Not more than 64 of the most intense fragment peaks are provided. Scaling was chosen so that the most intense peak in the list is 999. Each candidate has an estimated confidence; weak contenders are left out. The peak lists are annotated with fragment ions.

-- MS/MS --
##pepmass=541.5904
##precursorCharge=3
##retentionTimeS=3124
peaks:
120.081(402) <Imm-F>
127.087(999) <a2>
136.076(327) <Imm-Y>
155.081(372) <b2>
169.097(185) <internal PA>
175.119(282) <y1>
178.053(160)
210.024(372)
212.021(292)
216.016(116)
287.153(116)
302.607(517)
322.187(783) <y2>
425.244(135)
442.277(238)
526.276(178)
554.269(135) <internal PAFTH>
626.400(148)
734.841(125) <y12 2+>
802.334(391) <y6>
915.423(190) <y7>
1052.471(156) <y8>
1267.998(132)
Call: GPPAFTHISYDDFR - 0.90
Calculated monoisotopic mass: 1621.7525 Da | Share of listed intensity explained: 64% | Backbone bonds with an ion: 6 of 13 | From protein: FAD/NAD(P)-binding domain-containing protein (ASPBRDRAFT_56657, A0A1L9UDZ1) | Species: Aspergillus brasiliensis

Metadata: Sample organism: Aspergillus brasiliensis CBS 101740. Experimental condition: strain: CBS 101740; material: conidia; treatment: untreated control; dose: 0 J/cm2. Digestion protease: trypsin. What were the spectra measured on? Q Exactive HF.